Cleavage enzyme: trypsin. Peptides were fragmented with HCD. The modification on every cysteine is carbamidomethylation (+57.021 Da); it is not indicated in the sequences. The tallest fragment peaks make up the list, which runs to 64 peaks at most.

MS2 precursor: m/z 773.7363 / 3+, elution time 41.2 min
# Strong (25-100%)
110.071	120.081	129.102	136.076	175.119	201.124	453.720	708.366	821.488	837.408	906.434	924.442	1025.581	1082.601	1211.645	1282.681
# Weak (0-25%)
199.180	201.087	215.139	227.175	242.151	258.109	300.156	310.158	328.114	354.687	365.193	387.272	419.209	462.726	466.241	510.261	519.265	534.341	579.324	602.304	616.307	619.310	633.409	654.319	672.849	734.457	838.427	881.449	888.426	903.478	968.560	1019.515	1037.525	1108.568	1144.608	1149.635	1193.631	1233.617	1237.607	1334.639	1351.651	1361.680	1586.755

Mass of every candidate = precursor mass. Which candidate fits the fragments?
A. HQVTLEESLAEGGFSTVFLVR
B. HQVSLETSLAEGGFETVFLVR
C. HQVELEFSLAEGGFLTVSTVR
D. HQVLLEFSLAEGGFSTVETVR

Option: A; peptide: HQVTLEESLAEGGFSTVFLVR. b and y ion matches: 26 for A, 6 for B, 2 for C and 2 for D.

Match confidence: 99%
Annotated peaks:
120.081,imm F
1082.601,y10
906.434,b8-H2O
175.119,y1
821.488,y7
110.071,imm H
924.442,b8
1211.645,y11
708.366,b6
1025.581,y9
453.720,b8-H2O(2+)
837.408,b7
1282.681,y12
201.124,internal VT
534.341,y4
201.087,internal AE
579.324,b5
510.261,b9-H2O(2+)
1019.515,b9-H2O
633.409,y5
258.109,internal AEG
734.457,y6
1037.525,b9
968.560,y8
1108.568,b10
215.139,internal TL
462.726,b8(2+)
365.193,b3
419.209,b7(2+)
387.272,y3
466.241,b4
1193.631,y11-H2O
1237.607,b11
619.310,b11(2+)
354.687,b6(2+)
1351.651,b13
519.265,b9(2+)